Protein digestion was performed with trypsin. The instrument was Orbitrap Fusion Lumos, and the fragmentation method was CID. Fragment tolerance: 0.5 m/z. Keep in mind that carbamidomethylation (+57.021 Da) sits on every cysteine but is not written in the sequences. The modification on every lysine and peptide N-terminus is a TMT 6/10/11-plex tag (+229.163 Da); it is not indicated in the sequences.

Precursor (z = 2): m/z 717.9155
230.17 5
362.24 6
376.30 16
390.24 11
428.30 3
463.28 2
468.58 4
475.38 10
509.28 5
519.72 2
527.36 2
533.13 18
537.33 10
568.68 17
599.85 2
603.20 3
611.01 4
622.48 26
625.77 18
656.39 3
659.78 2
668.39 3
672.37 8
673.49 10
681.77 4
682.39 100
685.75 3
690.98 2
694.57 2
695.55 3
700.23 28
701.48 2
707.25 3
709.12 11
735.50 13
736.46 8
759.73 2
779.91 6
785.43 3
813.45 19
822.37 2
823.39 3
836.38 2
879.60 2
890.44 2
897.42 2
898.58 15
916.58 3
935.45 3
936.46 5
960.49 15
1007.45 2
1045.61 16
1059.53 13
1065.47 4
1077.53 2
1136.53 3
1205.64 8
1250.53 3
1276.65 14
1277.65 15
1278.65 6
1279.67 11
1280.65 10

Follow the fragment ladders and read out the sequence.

Since the precursor at m/z 717.9155 has charge 2+, its neutral mass is 1433.816 Da.

y series, reading in from the C-terminus, initial value water plus a proton (19.018):
y1 376.30: +357.28 = K(+229.16)
y2 475.38: +99.08 = V
y3 622.48: +147.10 = F
y4 735.50: +113.02 = L/I
y5 898.58: +163.08 = Y
y6 1045.61: +147.03 = F
Subtracting the last y ion from MH+: 389.21 = C(+57.02) with the terminal +229.16

b series from the N-terminal end, starting value H+ (1.007):
b1 390.24: +389.23 = C(+57.02) with the terminal +229.16
b2 537.33: +147.09 = F
b3 700.23: +162.90 = Y
b4 813.45: +113.22 = L/I
b5 960.49: +147.04 = F
b6 1059.53: +99.04 = V
Mass difference, last b ion to MH+ minus H2O: 357.28 = K(+229.16)

The peptide matched here is CFYIFVK; its mass is calculated as 1433.815 Da. The ladders do not distinguish L from I.

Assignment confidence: 99%
Fragment ions:
- y1, 376.30
- y2, 475.38
- y3, 622.48
- y4, 735.50
- y5, 898.58
- y6, 1045.61
- b1, 390.24
- b2, 537.33
- b3, 700.23
- b4, 813.45
- b5, 960.49
- b6, 1059.53
- b3-H2O, 682.39
- a1, 362.24
- a2, 509.28
- a3, 672.37
- a4, 785.43
- p-H2O++, 709.12
- y4 isotope, 736.46